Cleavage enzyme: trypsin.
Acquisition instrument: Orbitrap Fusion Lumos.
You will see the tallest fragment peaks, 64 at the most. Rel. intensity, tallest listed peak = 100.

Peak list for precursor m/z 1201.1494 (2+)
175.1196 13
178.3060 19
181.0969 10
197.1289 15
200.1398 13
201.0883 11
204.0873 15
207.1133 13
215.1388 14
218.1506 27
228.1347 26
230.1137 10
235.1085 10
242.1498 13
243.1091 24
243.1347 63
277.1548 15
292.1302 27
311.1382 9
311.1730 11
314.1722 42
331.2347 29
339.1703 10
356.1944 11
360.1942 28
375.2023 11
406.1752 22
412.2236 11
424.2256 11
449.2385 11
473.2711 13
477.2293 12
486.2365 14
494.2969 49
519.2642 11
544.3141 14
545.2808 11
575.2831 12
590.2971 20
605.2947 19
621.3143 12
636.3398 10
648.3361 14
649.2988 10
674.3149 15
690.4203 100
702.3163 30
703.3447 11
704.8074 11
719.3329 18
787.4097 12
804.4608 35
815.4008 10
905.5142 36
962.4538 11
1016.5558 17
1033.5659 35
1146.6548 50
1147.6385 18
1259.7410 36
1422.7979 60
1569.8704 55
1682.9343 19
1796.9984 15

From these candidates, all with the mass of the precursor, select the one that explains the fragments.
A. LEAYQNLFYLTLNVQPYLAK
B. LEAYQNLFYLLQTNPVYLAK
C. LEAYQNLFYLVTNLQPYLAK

Candidate B, LEAYQNLFYLLQTNPVYLAK. Per candidate, the matched b and y ions number 14 for A, 17 for B and 14 for C.

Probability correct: 99%
Fragment assignments:
197.13 int. PV
200.14 y2-H2O
201.09 int. EA
207.11 int. AY-CO
215.14 a2
218.15 y2
228.13 int. NL
230.11 int. QT
235.11 int. AY
242.15 int. LQ
243.11 int. QN
243.13 b2
277.15 int. YL
292.13 int. YQ
311.14 int. FY
311.17 int. NPV
314.17 b3
331.23 y3
356.19 int. QNL
360.19 int. PVY
375.20 int. NLF
406.18 int. YQN
424.23 int. LFY
449.24 a4
477.23 b4
494.30 y4
544.31 int. PVYLA
605.29 b5
690.42 y6
702.32 b6-NH3
719.33 b6
804.46 y7
815.40 b7-NH3
905.51 y8
962.45 b8-NH3
1033.57 y9
1146.65 y10
1259.74 y11
1422.80 y12
1569.87 y13
1797.00 y15